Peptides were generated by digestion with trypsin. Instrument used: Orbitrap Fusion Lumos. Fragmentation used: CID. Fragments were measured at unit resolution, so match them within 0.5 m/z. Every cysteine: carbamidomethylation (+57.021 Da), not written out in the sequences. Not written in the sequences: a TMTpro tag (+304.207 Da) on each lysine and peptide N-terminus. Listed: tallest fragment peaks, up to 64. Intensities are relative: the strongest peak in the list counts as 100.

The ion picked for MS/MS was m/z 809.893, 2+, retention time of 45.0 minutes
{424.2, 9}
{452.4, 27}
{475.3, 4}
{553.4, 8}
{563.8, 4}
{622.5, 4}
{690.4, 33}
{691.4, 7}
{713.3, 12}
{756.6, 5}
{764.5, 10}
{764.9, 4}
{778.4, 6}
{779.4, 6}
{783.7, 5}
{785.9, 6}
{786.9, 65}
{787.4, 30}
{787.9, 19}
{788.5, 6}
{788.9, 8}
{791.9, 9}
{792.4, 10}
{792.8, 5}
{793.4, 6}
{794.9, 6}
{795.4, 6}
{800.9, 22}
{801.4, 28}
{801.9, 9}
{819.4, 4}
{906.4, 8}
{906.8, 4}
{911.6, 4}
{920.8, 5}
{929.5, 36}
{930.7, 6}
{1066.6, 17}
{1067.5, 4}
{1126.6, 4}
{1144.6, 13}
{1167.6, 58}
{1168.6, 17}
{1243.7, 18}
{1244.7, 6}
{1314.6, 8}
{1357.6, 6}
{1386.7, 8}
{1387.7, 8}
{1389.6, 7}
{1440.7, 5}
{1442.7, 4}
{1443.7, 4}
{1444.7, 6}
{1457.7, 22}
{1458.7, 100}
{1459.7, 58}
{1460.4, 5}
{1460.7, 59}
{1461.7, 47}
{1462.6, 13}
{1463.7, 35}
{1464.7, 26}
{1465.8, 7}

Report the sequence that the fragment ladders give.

The precursor at m/z 809.893, charge 2+, has a neutral mass of 1617.771 Da.

y ladder as read from the C-terminus, with water plus a proton (19.018) as the base:
y ion 475.3: +456.3 = a gap, not read here
y ion 690.4: +215.1 = a gap that may be N + T, or Q + S (this step gives no order)
y ion 819.4: +129.0 = E
y ion 906.4: +87.0 = S
y ion 1066.6: +160.2 = C(+57.02)
y ion 1167.6: +101.0 = T
Mass difference, last y ion to MH+: 451.2 = F with the terminal +304.21

b-ion ladder, read starting at the N-terminus, from a single proton (1.007):
b1 452.4: +451.4 = F with the terminal +304.21
b2 553.4: +101.0 = T
b3 713.3: +159.9 = C(+57.02)
b5 929.5: +216.2 = a gap that may be D + T, or E + S (this step gives no order)
b7 1144.6: +215.1 = a gap that may be N + T, or Q + S (this step gives no order)
b8 1243.7: +99.1 = V
b9 1357.6: +113.9 = N
b10 1444.7: +87.1 = S
The whole peptide (MH+ - H2O) lies 156.1 above the last b ion, matching R

Partial sequence: FTCSE{215.1}VNSR.

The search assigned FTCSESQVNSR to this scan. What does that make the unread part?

SQ accounts for the 215.1 gap (calc. 215.091).
The peptide's calculated mass is 1617.774 Da.

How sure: secure
Annotation: 424.2 a1, 452.4 b1, 475.3 y4, 553.4 b2, 690.4 y6, 691.4 y6 isotope, 713.3 b3, 800.9 precursor-H2O^2+, 819.4 y7, 906.4 y8, 911.6 b5-H2O, 929.5 b5, 930.7 b5 isotope, 1066.6 y9, 1067.5 y9 isotope, 1126.6 b7-H2O, 1144.6 b7, 1167.6 y10, 1168.6 y10 isotope, 1243.7 b8, 1244.7 b8 isotope, 1357.6 b9, 1444.7 b10